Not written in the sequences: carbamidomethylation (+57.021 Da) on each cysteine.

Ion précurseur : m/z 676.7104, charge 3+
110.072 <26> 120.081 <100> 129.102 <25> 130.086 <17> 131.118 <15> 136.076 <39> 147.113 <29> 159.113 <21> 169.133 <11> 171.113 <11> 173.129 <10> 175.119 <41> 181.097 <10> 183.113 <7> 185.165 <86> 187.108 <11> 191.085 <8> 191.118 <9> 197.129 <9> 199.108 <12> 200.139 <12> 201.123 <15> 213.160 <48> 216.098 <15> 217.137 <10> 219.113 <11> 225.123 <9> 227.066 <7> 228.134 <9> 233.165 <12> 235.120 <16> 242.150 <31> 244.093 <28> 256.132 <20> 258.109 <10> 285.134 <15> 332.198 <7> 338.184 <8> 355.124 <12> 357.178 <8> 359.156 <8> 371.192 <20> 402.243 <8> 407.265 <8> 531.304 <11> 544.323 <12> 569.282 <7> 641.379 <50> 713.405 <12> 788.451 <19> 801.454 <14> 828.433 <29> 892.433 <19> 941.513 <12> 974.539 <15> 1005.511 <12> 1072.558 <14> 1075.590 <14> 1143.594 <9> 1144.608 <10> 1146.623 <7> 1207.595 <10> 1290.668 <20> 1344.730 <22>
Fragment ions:
* 110.072 = imm H
* 120.081 = imm F
* 129.102 = y1-H2O
* 130.086 = y1-NH3
* 147.113 = y1
* 159.113 = int SV-CO
* 171.113 = int TP-CO
* 181.097 = int TP-H2O
* 185.165 = a2
* 187.108 = int SV
* 199.108 = int TP
* 213.160 = b2
* 235.120 = int PH
* 242.150 = int LQ
* 258.109 = int QE
* 285.134 = int HF
* 359.156 = int QET
* 371.192 = int LQE
* 407.265 = y3
* 544.323 = y4
* 641.379 = y5
* 788.451 = y6
* 941.513 = b17^2
* 974.539 = y8
* 1075.590 = y9
* 1146.623 = y10
* 1344.730 = y12
Rank 1: IVLQETPTATSVFPHFLK
Estimated probability: 0.99
Theoretical neutral mass: 2027.1092 Da | Error: +0.1 ppm | Intensity explained: 56% | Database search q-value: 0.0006 | Neutral mass: 2027.109 Da | Order taken from the database: I1-V2, L3-T6, P7-T8, S11-V12, F16-L17

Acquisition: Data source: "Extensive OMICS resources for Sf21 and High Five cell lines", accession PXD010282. Species listed for the study: Spodoptera frugiperda and Trichoplusia ni. Recorded for this sample: strain: Sf21; material: cells; extract: tryptic peptides, high pH reversed-phase prefractionated; method: MaxQuant Andromeda peak list, HCD FTMS. The peptides come from proteins digested with trypsin. Where isotope peaks gave a fragment's charge, it was converted to its singly charged m/z.